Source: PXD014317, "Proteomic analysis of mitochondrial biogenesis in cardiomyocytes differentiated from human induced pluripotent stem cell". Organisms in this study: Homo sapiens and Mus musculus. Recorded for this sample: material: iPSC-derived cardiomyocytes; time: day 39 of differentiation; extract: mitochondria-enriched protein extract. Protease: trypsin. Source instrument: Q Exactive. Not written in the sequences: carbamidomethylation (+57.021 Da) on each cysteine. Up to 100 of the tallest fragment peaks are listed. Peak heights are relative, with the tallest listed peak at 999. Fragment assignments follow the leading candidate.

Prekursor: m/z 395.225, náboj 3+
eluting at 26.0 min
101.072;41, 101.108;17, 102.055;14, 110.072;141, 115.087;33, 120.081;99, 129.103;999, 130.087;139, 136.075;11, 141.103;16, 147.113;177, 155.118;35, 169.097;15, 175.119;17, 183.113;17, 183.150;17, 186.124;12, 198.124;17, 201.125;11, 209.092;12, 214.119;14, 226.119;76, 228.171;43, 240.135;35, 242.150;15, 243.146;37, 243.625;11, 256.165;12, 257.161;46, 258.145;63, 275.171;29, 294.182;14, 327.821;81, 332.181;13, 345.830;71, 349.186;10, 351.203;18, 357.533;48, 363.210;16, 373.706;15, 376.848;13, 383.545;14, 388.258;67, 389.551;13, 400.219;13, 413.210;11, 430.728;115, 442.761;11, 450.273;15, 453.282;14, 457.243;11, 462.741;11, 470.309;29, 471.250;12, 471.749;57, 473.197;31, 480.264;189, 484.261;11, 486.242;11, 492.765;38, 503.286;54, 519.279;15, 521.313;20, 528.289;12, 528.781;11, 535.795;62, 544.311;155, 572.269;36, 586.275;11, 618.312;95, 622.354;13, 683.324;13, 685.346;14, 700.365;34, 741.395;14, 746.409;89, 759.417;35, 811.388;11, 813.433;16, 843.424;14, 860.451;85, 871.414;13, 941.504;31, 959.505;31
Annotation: y1 +K at 147.113 | y2 +F at 294.182 | y3 +G at 351.203 | y4 +V at 450.273 | y5 +A at 521.313 | y6 +T at 622.354 | y7 +H at 759.417 | y9^2+ +PQ at 492.765 | y10^2+ +A at 528.289 | b6^2+ at 332.181 | b10^2+ at 519.279 | y1-H2O at 129.103 | y1-NH3 at 130.087 | y7-H2O at 741.395 | y9-NH3^2+ at 484.261 | b2-NH3 at 183.113 | a1 at 101.108 | precursor-NH3^3+ at 389.551 | imm. Q at 101.072 | imm. H at 110.072 | imm. F at 120.081
Peptide matches:
#1 KAPQHTAVGFK, 99%
Formula: C54H86N16O14 | Matched intensity: 46% | Neutral mass: 1182.653 Da | Order not shown by the fragments: P3-Q4